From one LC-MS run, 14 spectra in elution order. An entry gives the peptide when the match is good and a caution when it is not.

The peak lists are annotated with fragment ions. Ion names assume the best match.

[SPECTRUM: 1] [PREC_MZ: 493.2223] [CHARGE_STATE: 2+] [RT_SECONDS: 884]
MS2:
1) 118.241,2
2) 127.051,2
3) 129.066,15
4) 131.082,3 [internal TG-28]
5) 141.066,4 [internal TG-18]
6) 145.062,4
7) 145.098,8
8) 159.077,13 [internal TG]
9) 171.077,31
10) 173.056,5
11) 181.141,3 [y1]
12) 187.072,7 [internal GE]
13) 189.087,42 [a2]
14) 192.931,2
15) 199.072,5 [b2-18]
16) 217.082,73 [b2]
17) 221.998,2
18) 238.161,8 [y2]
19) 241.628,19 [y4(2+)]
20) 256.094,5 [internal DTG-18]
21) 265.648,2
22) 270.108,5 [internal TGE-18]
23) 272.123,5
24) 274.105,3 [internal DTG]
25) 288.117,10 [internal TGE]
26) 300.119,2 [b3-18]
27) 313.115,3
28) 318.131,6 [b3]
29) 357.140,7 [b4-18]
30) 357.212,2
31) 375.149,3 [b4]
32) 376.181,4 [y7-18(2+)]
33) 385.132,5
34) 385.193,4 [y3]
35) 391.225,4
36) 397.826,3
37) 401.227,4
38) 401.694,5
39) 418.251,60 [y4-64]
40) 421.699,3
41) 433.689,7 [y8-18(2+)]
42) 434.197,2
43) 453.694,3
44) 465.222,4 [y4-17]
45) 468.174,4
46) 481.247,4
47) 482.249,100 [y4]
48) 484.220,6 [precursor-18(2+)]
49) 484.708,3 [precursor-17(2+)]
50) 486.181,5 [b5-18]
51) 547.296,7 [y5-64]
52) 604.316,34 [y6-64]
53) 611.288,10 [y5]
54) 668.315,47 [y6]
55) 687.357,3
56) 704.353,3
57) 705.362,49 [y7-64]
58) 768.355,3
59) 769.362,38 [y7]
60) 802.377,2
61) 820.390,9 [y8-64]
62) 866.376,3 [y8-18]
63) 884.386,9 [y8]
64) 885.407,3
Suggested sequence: TDTGEPM[+15.9949]GR[+6.0201]
Chance of being right: 0.99
Lower-ranked matches: none close
Protein: Heat shock protein HSP 90-alpha (HSP90AA1, P07900) | Measured neutral mass: 984.430 Da | Residues whose order the peaks leave open: none

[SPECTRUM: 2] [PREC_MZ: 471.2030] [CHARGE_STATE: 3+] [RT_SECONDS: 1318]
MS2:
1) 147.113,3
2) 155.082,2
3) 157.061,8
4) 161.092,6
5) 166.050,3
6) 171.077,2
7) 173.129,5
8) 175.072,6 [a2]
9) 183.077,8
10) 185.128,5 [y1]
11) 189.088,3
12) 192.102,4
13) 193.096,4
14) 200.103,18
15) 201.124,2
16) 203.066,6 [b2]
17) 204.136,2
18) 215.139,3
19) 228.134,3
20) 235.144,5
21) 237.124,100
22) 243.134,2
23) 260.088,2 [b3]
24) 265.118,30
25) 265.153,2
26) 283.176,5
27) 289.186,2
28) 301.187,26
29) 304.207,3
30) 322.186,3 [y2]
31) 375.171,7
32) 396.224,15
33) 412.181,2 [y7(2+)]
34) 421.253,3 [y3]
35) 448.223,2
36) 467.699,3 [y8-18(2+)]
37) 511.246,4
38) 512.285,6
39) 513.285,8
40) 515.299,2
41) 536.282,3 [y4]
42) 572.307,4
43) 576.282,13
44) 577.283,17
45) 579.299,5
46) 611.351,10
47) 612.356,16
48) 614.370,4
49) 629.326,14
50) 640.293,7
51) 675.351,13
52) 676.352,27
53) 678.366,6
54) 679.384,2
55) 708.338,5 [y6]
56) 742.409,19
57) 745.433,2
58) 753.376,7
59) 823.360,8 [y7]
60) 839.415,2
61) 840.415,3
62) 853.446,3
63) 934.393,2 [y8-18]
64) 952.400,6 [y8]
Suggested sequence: SDGSLEDGDDVHR[+10.0083]
Chance of being right: 0.90
Lower-ranked matches: none close
Protein: Serine incorporator 1 (SERINC1, Q9NRX5) | Measured neutral mass: 1410.587 Da | Residues whose order the peaks leave open: S1-D2, S4-L5, G8-D9

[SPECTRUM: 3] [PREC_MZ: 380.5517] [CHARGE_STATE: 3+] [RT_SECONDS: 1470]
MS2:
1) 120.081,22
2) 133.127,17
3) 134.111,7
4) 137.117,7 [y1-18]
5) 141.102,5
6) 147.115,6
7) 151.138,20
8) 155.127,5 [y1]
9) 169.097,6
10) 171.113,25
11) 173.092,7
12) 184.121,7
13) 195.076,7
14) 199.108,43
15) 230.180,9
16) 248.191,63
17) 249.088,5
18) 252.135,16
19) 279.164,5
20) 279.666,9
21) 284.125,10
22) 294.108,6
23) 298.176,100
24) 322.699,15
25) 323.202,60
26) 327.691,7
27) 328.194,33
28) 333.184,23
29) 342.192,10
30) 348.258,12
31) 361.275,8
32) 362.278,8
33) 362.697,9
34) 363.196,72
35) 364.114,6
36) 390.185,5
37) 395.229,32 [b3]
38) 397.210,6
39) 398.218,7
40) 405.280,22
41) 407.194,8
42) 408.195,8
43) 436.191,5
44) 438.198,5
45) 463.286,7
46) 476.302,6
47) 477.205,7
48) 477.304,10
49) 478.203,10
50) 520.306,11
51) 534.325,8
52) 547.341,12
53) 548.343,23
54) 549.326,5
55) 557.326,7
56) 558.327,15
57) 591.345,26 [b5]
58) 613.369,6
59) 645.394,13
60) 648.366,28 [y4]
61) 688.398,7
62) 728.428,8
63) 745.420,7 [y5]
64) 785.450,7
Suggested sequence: DIR[+10.0083]PVC[+125.0477]R[+10.0083]K[+8.0142]
Chance of being right: 0.30
Lower-ranked matches: none close
Measured neutral mass: 1138.633 Da

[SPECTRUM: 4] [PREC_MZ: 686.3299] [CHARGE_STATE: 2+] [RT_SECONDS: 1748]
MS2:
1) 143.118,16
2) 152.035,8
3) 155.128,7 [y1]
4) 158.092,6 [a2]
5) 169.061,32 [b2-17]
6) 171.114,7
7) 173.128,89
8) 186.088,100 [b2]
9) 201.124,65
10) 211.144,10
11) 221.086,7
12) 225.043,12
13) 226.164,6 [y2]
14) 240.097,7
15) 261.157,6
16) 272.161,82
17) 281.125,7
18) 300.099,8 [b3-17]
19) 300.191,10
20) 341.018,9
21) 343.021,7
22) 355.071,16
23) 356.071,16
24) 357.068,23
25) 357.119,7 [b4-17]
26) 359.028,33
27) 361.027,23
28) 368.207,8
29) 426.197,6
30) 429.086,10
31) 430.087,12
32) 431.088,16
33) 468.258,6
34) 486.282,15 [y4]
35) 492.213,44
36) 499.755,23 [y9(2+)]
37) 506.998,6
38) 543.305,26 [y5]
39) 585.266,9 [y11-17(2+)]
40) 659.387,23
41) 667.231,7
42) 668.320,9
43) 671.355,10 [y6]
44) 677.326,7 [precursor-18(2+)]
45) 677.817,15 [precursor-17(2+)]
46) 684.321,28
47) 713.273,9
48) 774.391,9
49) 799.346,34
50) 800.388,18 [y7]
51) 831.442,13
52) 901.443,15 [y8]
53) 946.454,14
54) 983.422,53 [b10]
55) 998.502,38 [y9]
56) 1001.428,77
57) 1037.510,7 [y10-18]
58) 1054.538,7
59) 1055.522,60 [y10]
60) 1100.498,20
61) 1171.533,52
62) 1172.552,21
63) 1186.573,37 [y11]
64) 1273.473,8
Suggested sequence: GQMGPTEQGPYAK[+8.0142]
Chance of being right: 0.99
Lower-ranked matches: none close
Protein: Chloride channel CLIC-like protein 1 (CLCC1, Q96S66) | Measured neutral mass: 1370.645 Da | Residues whose order the peaks leave open: G1-Q2

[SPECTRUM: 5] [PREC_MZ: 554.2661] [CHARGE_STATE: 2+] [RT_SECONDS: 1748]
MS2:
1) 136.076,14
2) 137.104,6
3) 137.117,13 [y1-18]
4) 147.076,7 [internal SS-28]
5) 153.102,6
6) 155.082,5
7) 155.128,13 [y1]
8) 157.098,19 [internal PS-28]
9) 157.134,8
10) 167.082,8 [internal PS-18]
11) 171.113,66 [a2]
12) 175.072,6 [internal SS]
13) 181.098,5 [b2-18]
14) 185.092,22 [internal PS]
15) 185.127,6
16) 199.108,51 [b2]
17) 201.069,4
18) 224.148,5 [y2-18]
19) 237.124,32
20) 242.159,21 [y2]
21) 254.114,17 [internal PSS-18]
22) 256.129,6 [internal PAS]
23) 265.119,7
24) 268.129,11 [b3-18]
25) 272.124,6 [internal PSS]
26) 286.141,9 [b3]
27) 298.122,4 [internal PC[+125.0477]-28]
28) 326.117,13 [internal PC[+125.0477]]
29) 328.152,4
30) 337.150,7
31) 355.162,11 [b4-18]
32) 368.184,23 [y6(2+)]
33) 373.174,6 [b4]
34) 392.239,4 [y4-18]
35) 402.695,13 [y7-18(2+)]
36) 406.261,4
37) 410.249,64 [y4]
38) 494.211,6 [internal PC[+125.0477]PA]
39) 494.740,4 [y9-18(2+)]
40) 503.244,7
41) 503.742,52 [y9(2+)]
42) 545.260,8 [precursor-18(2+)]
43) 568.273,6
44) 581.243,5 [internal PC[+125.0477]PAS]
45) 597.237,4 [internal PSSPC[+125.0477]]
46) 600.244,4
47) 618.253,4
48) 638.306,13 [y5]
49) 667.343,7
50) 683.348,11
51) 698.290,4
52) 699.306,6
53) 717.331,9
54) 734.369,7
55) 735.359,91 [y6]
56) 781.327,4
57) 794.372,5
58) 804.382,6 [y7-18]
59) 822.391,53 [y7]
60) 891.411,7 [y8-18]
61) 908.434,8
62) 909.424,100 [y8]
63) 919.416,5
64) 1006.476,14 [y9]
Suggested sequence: TPSSPC[+125.0477]PASK[+8.0142]
Chance of being right: 0.90
Lower-ranked matches: none close
Protein: Inner centromere protein (INCENP, Q9NQS7) | Measured neutral mass: 1106.518 Da

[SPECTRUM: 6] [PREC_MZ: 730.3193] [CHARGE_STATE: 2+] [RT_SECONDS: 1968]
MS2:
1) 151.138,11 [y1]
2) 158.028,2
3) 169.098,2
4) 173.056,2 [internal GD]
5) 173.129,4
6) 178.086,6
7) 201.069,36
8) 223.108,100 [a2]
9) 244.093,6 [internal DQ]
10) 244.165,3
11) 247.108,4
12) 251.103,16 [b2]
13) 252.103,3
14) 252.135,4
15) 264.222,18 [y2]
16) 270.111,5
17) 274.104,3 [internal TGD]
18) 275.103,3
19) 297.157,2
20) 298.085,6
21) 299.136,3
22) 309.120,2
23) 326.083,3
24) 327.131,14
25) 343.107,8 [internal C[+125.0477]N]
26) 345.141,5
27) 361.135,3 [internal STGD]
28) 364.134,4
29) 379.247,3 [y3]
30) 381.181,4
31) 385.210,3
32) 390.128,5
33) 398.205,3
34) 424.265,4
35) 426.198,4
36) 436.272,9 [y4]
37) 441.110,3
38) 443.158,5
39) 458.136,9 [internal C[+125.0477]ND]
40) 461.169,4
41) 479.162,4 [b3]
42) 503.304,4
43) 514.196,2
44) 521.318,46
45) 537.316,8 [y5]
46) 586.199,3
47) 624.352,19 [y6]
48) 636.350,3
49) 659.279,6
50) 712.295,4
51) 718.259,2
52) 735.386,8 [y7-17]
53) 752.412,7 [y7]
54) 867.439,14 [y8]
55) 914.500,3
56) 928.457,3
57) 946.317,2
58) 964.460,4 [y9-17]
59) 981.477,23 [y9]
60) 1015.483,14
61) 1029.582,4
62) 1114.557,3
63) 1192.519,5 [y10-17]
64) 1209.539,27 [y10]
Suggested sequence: SYC[+125.0477]NDQSTGDIK[+4.0251]
Chance of being right: 0.90
Lower-ranked matches: none close
Protein: Hypoxanthine-guanine phosphoribosyltransferase (HPRT1, P00492) | Measured neutral mass: 1458.624 Da

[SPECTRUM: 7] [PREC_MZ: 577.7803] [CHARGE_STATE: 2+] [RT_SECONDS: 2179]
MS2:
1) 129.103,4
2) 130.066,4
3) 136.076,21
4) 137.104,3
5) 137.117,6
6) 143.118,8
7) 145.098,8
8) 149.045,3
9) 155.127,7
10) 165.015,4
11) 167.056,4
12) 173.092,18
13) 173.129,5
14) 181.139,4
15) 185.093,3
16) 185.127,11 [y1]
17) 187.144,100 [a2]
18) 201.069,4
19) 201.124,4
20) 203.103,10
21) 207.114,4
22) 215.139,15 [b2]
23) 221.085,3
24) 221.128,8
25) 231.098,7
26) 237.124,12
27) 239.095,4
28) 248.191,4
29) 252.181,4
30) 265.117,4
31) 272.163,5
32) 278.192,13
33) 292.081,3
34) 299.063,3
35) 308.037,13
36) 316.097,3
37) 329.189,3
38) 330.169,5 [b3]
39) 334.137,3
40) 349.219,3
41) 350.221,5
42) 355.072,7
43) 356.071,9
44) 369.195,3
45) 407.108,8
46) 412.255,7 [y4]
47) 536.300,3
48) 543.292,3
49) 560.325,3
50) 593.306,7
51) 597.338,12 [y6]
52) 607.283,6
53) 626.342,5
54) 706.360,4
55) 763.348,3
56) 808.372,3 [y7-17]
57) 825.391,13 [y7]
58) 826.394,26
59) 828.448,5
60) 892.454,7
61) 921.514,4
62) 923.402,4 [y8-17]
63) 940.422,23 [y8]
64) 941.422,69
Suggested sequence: TLDC[+125.0477]GQGAVR[+10.0083]
Chance of being right: 0.70
Lower-ranked matches: none close
Measured neutral mass: 1153.546 Da

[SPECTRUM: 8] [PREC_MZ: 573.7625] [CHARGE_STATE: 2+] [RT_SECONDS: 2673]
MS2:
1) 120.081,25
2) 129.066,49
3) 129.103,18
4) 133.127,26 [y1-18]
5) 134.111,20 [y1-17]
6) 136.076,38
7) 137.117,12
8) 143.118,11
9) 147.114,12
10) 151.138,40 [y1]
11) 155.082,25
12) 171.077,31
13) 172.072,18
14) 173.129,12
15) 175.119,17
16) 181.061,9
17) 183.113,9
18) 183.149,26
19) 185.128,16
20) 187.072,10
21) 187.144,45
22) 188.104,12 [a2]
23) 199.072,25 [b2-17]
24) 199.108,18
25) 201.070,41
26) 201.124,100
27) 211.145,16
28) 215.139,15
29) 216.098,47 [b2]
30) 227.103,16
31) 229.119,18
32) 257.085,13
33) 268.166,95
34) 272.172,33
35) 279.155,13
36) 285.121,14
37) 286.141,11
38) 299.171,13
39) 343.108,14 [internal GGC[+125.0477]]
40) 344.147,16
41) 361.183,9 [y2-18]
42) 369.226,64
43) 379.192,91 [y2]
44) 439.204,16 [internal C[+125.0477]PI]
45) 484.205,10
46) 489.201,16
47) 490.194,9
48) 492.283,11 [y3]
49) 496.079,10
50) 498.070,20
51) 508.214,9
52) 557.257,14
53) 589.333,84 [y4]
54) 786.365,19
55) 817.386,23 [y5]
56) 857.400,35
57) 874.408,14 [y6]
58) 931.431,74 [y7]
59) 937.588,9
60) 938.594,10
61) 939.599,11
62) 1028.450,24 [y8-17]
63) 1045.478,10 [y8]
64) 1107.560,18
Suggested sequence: TNGGC[+125.0477]PIC[+125.0477]K[+4.0251]
Chance of being right: 0.90
Lower-ranked matches: none close
Protein: Histone acetyltransferase p300 (EP300, Q09472) | Measured neutral mass: 1145.510 Da

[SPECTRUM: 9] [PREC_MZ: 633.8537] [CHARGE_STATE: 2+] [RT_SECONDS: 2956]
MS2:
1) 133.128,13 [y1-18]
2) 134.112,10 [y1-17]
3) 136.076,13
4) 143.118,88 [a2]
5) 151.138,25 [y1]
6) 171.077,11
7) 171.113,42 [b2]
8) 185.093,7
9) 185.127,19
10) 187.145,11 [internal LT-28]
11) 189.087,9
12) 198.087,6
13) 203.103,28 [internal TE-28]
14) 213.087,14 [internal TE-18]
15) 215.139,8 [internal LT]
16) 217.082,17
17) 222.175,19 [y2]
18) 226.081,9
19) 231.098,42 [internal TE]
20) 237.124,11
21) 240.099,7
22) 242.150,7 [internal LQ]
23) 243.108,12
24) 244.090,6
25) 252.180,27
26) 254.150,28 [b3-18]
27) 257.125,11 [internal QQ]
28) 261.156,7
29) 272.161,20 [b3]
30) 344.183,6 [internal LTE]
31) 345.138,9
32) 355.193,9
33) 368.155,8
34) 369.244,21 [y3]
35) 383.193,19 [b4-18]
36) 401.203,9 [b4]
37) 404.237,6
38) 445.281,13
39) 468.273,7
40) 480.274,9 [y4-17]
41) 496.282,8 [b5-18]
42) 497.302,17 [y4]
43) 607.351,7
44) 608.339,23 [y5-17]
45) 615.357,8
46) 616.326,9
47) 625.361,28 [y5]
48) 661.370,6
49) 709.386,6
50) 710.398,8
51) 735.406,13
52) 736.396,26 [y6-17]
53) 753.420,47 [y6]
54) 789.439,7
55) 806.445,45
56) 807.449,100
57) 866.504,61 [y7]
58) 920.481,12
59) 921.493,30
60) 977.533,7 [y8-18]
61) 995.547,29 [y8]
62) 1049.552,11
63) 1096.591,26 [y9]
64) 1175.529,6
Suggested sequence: GLTELQQQFAK[+4.0251]
Chance of being right: 0.99
Lower-ranked matches: none close
Protein: Microtubule cross-linking factor 2 (MTCL2, O94964) | Measured neutral mass: 1265.693 Da | Residues whose order the peaks leave open: G1-L2

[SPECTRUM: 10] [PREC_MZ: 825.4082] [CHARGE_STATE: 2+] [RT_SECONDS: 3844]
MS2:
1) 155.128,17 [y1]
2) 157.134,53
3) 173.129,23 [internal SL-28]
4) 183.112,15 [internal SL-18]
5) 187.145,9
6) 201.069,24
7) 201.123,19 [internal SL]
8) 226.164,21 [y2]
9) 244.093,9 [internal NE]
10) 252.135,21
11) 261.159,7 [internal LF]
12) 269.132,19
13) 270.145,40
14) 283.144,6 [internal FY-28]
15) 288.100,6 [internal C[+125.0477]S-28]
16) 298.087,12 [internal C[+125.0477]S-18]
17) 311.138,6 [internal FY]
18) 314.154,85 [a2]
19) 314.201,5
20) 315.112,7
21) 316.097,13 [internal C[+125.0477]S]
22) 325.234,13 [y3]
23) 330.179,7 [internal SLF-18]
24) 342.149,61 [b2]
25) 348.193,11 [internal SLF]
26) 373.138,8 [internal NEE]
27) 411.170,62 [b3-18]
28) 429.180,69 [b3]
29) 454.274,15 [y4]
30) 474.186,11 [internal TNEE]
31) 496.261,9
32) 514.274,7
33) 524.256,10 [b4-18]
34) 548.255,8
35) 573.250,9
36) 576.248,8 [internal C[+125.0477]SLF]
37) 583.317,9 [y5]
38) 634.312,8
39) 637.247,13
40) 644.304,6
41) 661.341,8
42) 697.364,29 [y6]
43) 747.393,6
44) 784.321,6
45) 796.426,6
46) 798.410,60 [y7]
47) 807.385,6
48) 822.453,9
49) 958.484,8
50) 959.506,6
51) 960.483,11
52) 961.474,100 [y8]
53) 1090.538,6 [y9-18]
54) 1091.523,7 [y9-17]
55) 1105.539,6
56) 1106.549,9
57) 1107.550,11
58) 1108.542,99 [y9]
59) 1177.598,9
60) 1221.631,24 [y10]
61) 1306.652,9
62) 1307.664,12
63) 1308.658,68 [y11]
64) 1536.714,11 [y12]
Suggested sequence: LC[+125.0477]SLFYTNEEVAK[+8.0142]
Chance of being right: 0.90
Lower-ranked matches: none close
Protein: Matrin-3 (MATR3, P43243) | Measured neutral mass: 1648.802 Da

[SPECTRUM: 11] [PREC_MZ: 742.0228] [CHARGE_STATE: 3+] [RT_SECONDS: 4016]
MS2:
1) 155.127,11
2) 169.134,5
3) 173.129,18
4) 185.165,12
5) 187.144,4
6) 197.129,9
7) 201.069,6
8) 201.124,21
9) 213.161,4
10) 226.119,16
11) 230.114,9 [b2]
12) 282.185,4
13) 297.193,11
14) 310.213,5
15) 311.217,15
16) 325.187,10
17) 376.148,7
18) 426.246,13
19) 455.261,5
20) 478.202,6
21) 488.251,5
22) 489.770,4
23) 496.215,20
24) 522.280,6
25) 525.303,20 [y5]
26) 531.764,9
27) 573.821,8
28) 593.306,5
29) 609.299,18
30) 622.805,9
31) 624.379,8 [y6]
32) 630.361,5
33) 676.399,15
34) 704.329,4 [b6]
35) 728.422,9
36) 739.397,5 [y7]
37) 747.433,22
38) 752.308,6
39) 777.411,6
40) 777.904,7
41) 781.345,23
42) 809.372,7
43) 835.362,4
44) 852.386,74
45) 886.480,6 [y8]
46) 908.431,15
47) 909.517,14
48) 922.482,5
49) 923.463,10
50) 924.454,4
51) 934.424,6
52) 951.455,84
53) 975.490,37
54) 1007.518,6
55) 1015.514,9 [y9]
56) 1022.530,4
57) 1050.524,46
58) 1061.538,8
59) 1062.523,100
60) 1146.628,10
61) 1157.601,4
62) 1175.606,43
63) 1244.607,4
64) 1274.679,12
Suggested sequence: TQPYDVYDQVEFDVPVGSR[+10.0083]
Chance of being right: 0.85
Lower-ranked matches: none close
Protein: NADH dehydrogenase [ubiquinone] iron-sulfur protein 2, mitochondrial (NDUFS2, O75306) | Measured neutral mass: 2223.047 Da | Residues whose order the peaks leave open: T1-Q2, P3-V6, Y7-V10, P15-R19

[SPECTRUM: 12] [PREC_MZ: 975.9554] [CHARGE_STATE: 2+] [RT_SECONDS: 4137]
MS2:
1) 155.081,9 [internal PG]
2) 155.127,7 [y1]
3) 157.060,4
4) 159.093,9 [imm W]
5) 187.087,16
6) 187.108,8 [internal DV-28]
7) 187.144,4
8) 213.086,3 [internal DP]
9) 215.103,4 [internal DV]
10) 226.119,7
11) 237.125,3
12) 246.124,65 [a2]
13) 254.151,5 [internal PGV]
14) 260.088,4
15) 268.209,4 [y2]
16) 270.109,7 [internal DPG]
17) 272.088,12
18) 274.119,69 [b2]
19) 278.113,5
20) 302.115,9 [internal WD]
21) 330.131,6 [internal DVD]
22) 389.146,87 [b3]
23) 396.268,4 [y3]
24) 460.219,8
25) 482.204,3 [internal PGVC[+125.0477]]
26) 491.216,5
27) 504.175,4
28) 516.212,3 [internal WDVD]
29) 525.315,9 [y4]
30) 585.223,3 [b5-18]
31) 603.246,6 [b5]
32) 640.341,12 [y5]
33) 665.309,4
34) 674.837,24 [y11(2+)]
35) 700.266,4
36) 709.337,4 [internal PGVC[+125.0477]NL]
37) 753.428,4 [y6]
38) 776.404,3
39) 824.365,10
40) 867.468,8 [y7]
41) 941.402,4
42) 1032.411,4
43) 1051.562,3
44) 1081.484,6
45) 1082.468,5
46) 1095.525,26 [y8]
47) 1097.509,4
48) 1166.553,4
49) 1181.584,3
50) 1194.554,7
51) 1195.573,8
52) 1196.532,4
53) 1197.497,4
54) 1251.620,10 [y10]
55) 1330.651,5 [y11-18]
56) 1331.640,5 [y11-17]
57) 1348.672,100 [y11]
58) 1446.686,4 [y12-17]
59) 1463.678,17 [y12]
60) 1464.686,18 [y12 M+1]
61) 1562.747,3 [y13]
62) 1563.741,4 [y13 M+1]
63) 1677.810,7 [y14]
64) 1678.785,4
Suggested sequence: SWDVDPGVC[+125.0477]NLDEQLK[+8.0142]
Chance of being right: 0.90
Lower-ranked matches: none close
Protein: Microtubule-associated protein 1S (MAP1S, Q66K74) | Measured neutral mass: 1949.896 Da

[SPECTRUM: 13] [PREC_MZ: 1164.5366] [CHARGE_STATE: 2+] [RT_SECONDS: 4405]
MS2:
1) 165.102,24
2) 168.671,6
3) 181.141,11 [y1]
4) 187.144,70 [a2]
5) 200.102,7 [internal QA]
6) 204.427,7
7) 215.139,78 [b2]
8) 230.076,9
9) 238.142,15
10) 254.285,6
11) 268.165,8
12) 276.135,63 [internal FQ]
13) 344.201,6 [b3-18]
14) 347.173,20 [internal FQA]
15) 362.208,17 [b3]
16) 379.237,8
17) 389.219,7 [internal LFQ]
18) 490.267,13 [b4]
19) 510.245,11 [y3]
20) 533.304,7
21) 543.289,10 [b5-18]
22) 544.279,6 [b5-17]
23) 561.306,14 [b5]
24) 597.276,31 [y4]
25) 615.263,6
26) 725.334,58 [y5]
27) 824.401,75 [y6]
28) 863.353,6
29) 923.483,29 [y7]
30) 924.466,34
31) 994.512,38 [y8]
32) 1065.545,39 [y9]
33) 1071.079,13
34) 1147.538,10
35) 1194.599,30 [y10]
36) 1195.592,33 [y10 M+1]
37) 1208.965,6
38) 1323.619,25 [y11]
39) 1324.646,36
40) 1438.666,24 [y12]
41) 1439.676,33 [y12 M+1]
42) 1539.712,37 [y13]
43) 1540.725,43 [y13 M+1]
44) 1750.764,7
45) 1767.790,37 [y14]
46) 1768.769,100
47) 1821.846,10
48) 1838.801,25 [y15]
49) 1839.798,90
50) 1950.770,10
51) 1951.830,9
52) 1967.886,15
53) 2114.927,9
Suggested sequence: TLFQAC[+125.0477]TDEEAAVVQSC[+125.0477]TR[+6.0201]
Chance of being right: 0.90
Lower-ranked matches: none close
Protein: Dynein axonemal assembly factor 5 (DNAAF5, Q86Y56) | Measured neutral mass: 2327.059 Da

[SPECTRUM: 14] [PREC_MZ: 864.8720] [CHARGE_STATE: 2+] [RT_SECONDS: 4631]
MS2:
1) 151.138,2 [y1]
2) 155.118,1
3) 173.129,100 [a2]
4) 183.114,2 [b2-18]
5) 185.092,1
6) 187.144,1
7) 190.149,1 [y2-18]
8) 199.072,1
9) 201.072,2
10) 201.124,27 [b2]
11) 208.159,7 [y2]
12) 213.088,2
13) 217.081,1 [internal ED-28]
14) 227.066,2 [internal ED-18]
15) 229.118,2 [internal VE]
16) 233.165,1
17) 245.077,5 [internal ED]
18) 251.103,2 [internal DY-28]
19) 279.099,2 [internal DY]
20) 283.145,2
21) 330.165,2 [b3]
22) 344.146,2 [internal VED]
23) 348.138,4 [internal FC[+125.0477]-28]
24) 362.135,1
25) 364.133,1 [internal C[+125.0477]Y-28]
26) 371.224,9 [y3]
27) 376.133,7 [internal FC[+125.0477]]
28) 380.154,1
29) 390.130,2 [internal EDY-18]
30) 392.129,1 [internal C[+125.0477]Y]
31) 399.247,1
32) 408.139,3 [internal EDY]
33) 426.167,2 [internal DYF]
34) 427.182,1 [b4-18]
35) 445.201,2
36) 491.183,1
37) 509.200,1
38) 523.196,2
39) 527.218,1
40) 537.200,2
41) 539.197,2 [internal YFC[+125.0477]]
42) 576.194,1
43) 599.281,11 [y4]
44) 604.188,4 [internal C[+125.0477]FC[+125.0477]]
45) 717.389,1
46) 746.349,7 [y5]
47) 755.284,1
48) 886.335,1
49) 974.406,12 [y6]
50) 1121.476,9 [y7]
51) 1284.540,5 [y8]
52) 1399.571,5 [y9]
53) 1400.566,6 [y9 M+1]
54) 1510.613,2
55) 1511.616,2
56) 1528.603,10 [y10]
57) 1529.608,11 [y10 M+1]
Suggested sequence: TVEDYFC[+125.0477]FC[+125.0477]YGK[+4.0251]
Chance of being right: 0.90
Lower-ranked matches: none close
Protein: General transcription factor II-I (GTF2I, P78347) | Measured neutral mass: 1727.729 Da

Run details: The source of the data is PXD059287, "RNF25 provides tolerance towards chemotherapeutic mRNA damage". In terms of species, the sample is from Homo sapiens. Sample details: strain: HAP1; material: cells; dose: 5 µM; time: 4 hours; extract: diGly (ubiquitin remnant) peptide enrichment. Digestion enzyme: trypsin. Instrument: Q Exactive Plus (fragmentation by HCD).